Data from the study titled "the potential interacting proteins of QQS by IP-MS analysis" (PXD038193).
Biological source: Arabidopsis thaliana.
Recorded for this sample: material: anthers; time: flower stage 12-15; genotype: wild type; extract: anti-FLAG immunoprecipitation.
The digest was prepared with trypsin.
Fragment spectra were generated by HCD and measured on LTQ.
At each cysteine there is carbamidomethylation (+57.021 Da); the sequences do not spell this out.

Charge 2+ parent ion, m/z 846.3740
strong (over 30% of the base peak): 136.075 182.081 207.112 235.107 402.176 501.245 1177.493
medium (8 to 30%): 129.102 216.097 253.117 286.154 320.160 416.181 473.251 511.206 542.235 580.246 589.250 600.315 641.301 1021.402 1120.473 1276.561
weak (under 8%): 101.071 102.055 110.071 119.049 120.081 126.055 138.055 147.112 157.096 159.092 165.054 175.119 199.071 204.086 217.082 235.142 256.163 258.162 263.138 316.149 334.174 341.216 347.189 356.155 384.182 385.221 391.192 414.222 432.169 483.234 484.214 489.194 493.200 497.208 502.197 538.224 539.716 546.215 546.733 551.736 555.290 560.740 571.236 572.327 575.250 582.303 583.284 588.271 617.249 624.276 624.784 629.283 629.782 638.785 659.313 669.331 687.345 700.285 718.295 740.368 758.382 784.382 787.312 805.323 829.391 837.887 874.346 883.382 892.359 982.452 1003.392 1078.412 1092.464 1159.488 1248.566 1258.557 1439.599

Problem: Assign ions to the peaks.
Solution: 136.08 -> imm. Y, 235.11 -> y2-H2O, 1177.49 -> b12, 182.08 -> y1, 253.12 -> y2, 1276.56 -> b13, 589.25 -> b12^2, 1021.40 -> b10, 416.18 -> y3, 320.16 -> int. GVY, 1120.47 -> b11, 129.10 -> int. VG-CO, 511.21 -> b10^2, 580.25 -> b12-H2O^2, 617.25 -> b6, 432.17 -> b3, 263.14 -> int. VY, 1248.57 -> a13, 1003.39 -> b10-H2O, 718.30 -> b7, 157.10 -> int. VG, 560.74 -> b11^2, 629.78 -> b13-H2O^2, 638.79 -> b13^2, 110.07 -> imm. H, 805.32 -> b8, 102.06 -> imm. E, 1159.49 -> b12-H2O, 502.20 -> b10-H2O^2, 217.08 -> int. SE, 700.29 -> b7-H2O, 874.35 -> b9-H2O, 1258.56 -> b13-H2O, 256.16 -> int. VGV, 551.74 -> b11-H2O^2, 892.36 -> b9, 546.22 -> b5, 787.31 -> b8-H2O, 199.07 -> int. SE-H2O, 235.14 -> int. VY-CO, 489.19 -> b4, 334.17 -> int. VYA, 316.15 -> int. SEV

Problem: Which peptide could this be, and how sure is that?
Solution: YMHGGATSSEVGVYAY
P(correct): 99%

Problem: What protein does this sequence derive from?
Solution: Xylose isomerase (XYLA, Q9FKK7), residues 191 to 206 (shared; other genes: 5).

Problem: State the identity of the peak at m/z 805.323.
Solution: At m/z 805.323: b8, corresponding to the first 8 residues (YMHGGATS), charge 1+.

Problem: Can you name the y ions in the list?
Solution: y1, y2 and y3.